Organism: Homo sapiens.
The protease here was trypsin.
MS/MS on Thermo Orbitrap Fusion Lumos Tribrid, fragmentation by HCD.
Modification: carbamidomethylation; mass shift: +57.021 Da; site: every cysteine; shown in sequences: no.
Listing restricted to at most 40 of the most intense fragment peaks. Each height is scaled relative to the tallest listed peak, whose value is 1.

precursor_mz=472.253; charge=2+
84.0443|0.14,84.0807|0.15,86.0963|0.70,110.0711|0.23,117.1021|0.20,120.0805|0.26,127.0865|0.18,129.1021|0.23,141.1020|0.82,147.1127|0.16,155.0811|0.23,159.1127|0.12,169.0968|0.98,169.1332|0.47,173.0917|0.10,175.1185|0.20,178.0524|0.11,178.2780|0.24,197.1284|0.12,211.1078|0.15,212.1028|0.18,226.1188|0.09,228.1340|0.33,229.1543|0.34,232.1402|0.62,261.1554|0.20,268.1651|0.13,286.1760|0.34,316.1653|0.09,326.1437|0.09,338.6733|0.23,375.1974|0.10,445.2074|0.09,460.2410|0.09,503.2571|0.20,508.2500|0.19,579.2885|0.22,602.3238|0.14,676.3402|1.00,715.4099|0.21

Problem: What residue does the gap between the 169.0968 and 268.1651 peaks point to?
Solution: It works out to 99.0683, which fits valine (V) (residue mass 99.0684).

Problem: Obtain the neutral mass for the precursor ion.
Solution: 942.491 Da, calculated as (m/z − 1.00728) × 2.

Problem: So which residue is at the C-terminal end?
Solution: Residue: arginine (R).

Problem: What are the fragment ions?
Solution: [(175.1185, "y1"), (232.1402, "y2"), (508.2500, "y4"), (579.2885, "y5"), (676.3402, "y6"), (338.6733, "y6^2"), (169.0968, "b2"), (268.1651, "b3"), (141.1020, "a2"), (169.1332, "internal PV-28"), (197.1284, "internal PV"), (316.1653, "internal PAF"), (445.2074, "internal PAFE"), (84.0443, "imm. E-18"), (120.0805, "imm. F")]

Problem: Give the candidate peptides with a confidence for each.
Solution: APVPAFEGR
ID confidence: almost certain, 99%

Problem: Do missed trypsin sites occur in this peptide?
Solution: Count: 0.

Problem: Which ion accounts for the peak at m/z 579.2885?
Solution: The ion at m/z 579.2885 is y5, corresponding to the last 5 residues (AFEGR), charge 1+.

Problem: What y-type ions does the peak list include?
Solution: y1, y2, y4, y5 and y6.

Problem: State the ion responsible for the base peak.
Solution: What appears at m/z 676.3402 is y6, namely the last 6 residues (PAFEGR), charge 1+.